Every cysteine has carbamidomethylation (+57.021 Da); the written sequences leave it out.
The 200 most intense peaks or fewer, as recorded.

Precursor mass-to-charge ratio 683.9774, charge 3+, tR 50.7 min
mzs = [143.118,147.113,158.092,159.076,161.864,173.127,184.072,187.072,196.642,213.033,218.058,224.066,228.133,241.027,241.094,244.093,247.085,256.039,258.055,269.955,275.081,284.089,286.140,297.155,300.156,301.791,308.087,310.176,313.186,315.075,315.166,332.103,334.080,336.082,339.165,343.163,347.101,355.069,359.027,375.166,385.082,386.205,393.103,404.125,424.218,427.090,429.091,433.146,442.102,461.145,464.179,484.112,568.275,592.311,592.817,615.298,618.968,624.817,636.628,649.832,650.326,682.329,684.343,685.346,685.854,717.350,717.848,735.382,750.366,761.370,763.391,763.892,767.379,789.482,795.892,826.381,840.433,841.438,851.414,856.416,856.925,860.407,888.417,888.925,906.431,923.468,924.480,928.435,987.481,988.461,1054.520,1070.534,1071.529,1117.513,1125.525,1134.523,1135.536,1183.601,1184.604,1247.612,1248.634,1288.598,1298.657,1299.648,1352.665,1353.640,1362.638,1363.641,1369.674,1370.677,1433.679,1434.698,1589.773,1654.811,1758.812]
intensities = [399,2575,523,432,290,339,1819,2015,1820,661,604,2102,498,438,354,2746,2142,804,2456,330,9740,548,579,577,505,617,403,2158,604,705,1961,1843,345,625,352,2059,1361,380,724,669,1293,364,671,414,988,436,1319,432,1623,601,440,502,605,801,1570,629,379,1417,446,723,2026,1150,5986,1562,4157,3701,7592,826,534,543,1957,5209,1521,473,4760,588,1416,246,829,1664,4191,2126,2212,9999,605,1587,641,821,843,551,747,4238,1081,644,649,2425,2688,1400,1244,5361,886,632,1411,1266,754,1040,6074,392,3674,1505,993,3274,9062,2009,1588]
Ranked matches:
- NCGEGVADIFM(+15.99)RPYNYK [high, 99%]
Formula: C89H132N24O28S2; Calculated mass: 2048.9084 Da; Mass error: +0.9 ppm; Matched intensity: 43%; Bond coverage: 12 of 16; Protein match: Amine oxidase domain-containing protein (SMACR_02507, A0A8S8ZV60); Protein positions: 147-163; Protein's organism: Sordaria macrospora
Peak annotations: b2+ = 275.081; y13+ = 1589.773; y10+ = 1362.638; y9+ = 1247.612; y8-CH4SO+ = 1070.534; y11++ = 717.350; internal GEG = 244.093; y8+ 13C = 1135.536; y1+ = 147.113; b2-NH3+ = 258.055; y8+ = 1134.523; y15++ = 888.417; y2+ = 310.176; a2+ = 247.085; internal GEGV = 343.163; y14-CH4SO+ = 1654.811; b3+ = 332.103; y15-NH3+ = 1758.812; y7-CH4SO+ = 923.468; y11-CH4SO++ = 685.346; y6+ = 840.433; y10-CH4SO+ = 1298.657; internal CGE = 347.101; y8-CH4SO+ 13C = 1071.529; y11+ = 1433.679; y3+ = 424.218; y7+ = 987.481; y14-NH3++ = 851.414; b3-NH3+ = 315.075; internal PYN = 375.166; y8-NH3+ = 1117.513; b4+ = 461.145; internal EGV = 286.140; internal ADI = 300.156; internal GVA = 228.133; a4+ = 433.146; internal CGEG = 404.125; y10+ 13C = 1363.641; y6+ 13C = 841.438

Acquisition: Sample: Sordaria macrospora. Recorded for this sample: strain: R19027 (wild type); genotype: wild type; genome: PRJNA391581; material: mycelium; time: 7 days; medium: BMM liquid medium; method: trypsin digestion, pH 8. The proteins had been digested by trypsin.